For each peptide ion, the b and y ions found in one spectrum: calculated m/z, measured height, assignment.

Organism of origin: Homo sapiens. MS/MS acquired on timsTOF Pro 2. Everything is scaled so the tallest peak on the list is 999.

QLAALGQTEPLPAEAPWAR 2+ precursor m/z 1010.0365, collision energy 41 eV
242.150 | 225 = b2
313.187 | 209 = b3
384.224 | 106 = b4
432.235 | 174 = y3
497.308 | 211 = b5
529.288 | 166 = y4
554.330 | 217 = b6
600.325 | 159 = y5
682.388 | 233 = b7
729.368 | 214 = y6
783.436 | 122 = b8
800.405 | 291 = y7
897.458 | 137 = y8
912.479 | 148 = b9
1010.542 | 999 = y9
1107.595 | 58 = y10
1122.615 | 79 = b11
1236.637 | 119 = y11
1337.685 | 116 = y12
1419.748 | 24 = b14
1465.743 | 116 = y13
1490.785 | 79 = b15
1522.765 | 100 = y14

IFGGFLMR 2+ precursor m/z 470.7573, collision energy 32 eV
419.243 | 258 = y3
522.271 | 483 = b5
623.333 | 213 = y5
680.355 | 999 = y6
827.423 | 831 = y7

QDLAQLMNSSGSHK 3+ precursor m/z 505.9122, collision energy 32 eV
284.172 | 261 = y2
357.177 | 344 = b3
371.204 | 477 = y3
424.190 | 572 = y8²⁺
428.214 | 55 = b4
428.225 | 450 = y4
515.257 | 200 = y5
556.273 | 422 = b5
602.289 | 999 = y6
669.357 | 150 = b6
716.332 | 938 = y7
847.373 | 439 = y8
960.457 | 216 = y9

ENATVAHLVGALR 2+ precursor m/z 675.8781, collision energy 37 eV
244.093 | 999 = b2
288.203 | 443 = y2
315.130 | 484 = b3
359.240 | 216 = y3
416.178 | 427 = b4
416.262 | 371 = y4
515.246 | 371 = b5
515.330 | 484 = y5
586.283 | 386 = b6
628.414 | 489 = y6
723.342 | 433 = b7
765.473 | 808 = y7
836.426 | 283 = b8
836.510 | 716 = y8
935.495 | 98 = b9
935.578 | 376 = y9
1036.626 | 664 = y10
1063.553 | 175 = b11
1107.663 | 108 = y11
1176.637 | 299 = b12

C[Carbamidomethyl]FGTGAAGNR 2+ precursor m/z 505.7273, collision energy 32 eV
308.106 | 889 = b2
417.220 | 929 = y4
488.258 | 789 = y5
545.279 | 999 = y6
646.327 | 609 = y7
703.348 | 689 = y8
850.417 | 200 = y9

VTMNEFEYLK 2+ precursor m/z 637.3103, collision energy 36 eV
260.197 | 690 = y2
423.260 | 464 = y3
552.303 | 404 = y4
575.249 | 119 = b5
699.371 | 999 = y5
828.414 | 416 = y6
942.457 | 916 = y7
1073.497 | 619 = y8
1174.545 | 440 = y9

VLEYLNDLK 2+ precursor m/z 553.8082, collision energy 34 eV
260.197 | 316 = y2
342.202 | 623 = b3
375.224 | 751 = y3
489.267 | 854 = y4
602.351 | 478 = y5
765.414 | 999 = y6
894.457 | 384 = y7
1007.541 | 452 = y8

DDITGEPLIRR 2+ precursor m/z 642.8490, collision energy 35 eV
231.061 | 999 = b2
331.220 | 879 = y2
502.214 | 923 = b5
631.257 | 619 = b6
654.441 | 727 = y5
840.505 | 239 = y7
941.553 | 576 = y8
1110.579 | 98 = b10

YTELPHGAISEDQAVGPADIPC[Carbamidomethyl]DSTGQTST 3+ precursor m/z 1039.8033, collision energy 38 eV
436.204 | 250 = y4
491.753 | 525 = b9²⁺
493.225 | 269 = y5
507.245 | 250 = b4
594.273 | 519 = y6
721.333 | 999 = b13²⁺
741.357 | 186 = b6
756.852 | 346 = b14²⁺
796.332 | 384 = y8
798.378 | 384 = b7
806.386 | 941 = b15²⁺
834.897 | 704 = b16²⁺
869.415 | 166 = b8
976.455 | 512 = b19²⁺
982.499 | 391 = b9
1032.997 | 653 = b20²⁺
1053.415 | 403 = y10
1166.499 | 205 = y11
1219.052 | 327 = b23²⁺
1281.526 | 256 = y12
1313.601 | 269 = b12
1341.603 | 416 = b26²⁺
1405.632 | 135 = b27²⁺
1449.616 | 58 = y14
1456.156 | 423 = b28²⁺
1506.638 | 141 = y15
1611.765 | 455 = b15
1676.743 | 307 = y17

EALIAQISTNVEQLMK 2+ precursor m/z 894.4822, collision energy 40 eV
278.153 | 504 = y2
314.171 | 575 = b3
427.255 | 838 = b4
498.292 | 212 = b5
519.296 | 919 = y4
626.351 | 182 = b6
648.339 | 454 = y5
739.435 | 999 = b7
962.498 | 555 = y8
1049.530 | 616 = y9
1162.614 | 111 = y10
1290.672 | 252 = y11
1361.709 | 373 = y12

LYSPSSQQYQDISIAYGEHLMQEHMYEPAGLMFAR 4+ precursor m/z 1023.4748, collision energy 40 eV
277.155 | 999 = b2
364.187 | 986 = b3
862.460 | 802 = y8
891.421 | 342 = b8
991.503 | 421 = y9
1124.011 | 289 = y19²⁺
1205.542 | 933 = y20²⁺
1285.607 | 289 = y11
1335.113 | 736 = b23²⁺